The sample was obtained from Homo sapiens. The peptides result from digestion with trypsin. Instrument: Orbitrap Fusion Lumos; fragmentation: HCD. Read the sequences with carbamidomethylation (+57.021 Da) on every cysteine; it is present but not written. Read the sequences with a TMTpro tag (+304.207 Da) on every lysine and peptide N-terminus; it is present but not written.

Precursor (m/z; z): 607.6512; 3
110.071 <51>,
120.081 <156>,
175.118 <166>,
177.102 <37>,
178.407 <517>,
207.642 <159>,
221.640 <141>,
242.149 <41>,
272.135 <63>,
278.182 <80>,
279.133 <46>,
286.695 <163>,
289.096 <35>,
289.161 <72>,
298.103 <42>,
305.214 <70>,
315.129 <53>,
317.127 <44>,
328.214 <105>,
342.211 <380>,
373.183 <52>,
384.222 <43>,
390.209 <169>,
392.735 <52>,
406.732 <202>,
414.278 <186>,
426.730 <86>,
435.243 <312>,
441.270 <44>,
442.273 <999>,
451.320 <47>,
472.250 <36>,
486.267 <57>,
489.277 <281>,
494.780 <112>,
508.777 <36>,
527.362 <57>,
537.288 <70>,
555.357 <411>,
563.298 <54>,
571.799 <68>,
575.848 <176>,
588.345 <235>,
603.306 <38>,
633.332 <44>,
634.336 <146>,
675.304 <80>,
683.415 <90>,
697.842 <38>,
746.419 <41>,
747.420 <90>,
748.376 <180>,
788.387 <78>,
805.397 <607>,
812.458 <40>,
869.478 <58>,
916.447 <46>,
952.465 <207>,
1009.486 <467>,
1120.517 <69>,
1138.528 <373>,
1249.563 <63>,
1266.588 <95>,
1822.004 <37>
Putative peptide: HLQEGFGCVVTNR
Confidence in the match: confident
Elemental formula: C72[13C]7H126N22[15N]2O23S
Monoisotopic mass: 1819.9324 Da
Share of listed intensity explained: 74%
Protein: SERPINE1 mRNA-binding protein 1 (SERBP1, Q8NC51)
Species: Homo sapiens
Observed mass: 1819.932 Da
Cleavage: one end was not made by the enzyme
Order not fixed by the main ion series: none
What each peak is:
- 442.273: b1
- 805.397: y7
- 1009.486: y9
- 555.357: b2
- 342.211: b3^2+
- 1138.528: y10
- 435.243: b5^2+
- 489.277: y4
- 588.345: y5
- 952.465: y8
- 406.732: b4^2+
- 414.278: a1
- 748.376: y6
- 390.209: y3
- 175.118: y1
- 120.081: imm F
- 221.640: b1^2+
- 1266.588: y11
- 683.415: b3
- 426.730: b5-NH3^2+
- 278.182: b2^2+
- 289.161: y2
- 537.288: b7^2+
- 305.214: tag ion
- 1120.517: y10-H2O
- 1249.563: y11-NH3
- 272.135: y2-NH3
- 869.478: b5
- 527.362: a2
- 315.129: int(QEG)
- 373.183: y3-NH3
- 110.071: imm H
- 317.127: int(GCV)
- 242.149: int(LQ)
- 812.458: b4
- 508.777: b6^2+
- 472.250: y4-NH3